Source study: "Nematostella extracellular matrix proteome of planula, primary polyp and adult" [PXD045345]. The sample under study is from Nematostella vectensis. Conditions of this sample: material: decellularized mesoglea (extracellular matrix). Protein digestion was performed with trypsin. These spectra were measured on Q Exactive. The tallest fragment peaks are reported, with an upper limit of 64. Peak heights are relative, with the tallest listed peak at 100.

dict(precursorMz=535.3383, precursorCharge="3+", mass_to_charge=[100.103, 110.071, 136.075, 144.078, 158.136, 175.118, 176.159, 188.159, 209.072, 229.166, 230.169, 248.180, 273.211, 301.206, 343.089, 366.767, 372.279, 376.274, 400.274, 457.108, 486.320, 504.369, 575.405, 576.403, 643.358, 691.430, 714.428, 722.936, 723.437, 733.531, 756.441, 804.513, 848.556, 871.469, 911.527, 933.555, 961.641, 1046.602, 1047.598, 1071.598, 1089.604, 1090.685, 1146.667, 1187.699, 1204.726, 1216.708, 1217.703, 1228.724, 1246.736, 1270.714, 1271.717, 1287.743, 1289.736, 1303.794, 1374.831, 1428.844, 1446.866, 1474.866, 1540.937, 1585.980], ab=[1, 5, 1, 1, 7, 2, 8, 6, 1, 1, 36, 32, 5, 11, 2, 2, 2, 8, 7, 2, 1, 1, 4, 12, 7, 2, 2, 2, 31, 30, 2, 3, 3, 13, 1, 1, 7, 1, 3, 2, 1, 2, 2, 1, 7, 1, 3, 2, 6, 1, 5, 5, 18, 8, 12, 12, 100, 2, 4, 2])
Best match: (tmt)-AVNELDK(tmt)K(tmt)
Estimated confidence: confident, 99%
Monoisotopic mass: 1602.9913 Da
Explained intensity: 33%
Backbone bonds with an ion: 7 of 7
Neutral mass: 1602.993 Da
Order not fixed by the main ion series: none
Marked peaks: 376.274 is y1 | 733.531 is y2 | 848.556 is y3 | 961.641 is y4 | 1090.685 is y5 | 1204.726 is y6 | 1303.794 is y7 | 301.206 is b1 | 400.274 is b2 | 643.358 is b4 | 756.441 is b5 | 871.469 is b6 | 1228.724 is b7 | 1187.699 is y6-NH3 | 273.211 is a1 | 372.279 is a2 | 486.320 is a3 | 230.169 is cleaved tag